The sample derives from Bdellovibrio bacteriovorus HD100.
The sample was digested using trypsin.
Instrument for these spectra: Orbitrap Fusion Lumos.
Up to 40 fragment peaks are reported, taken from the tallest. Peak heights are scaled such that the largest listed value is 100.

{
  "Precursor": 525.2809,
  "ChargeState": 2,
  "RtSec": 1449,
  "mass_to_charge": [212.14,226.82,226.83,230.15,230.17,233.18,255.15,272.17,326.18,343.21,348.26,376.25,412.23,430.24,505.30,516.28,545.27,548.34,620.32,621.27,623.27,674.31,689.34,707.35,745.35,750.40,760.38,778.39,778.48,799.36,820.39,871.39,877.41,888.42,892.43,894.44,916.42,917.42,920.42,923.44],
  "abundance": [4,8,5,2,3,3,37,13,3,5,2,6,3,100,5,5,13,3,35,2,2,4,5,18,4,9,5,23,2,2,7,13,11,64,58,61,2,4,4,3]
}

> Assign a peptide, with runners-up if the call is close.
[+304.2071]-AEDSAPR (confident)

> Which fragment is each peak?
255.15	y2-NH3
272.17	y2
326.18	y3-NH3
343.21	y3
348.26	a1
376.25	b1
412.23	y4-H2O
430.24	y4
505.30	b2
516.28	precursor-H2O++
545.27	y5
620.32	b3
674.31	y6
689.34	b4-H2O
707.35	b4
750.40	a5
760.38	b5-H2O
778.39	b5

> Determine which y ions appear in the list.
y2, y3, y4, y5 and y6.

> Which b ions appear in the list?
b1, b2, b3, b4 and b5.

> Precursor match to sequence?
Compared with the calculated m/z (525.2810), the error amounts to -0.1 ppm.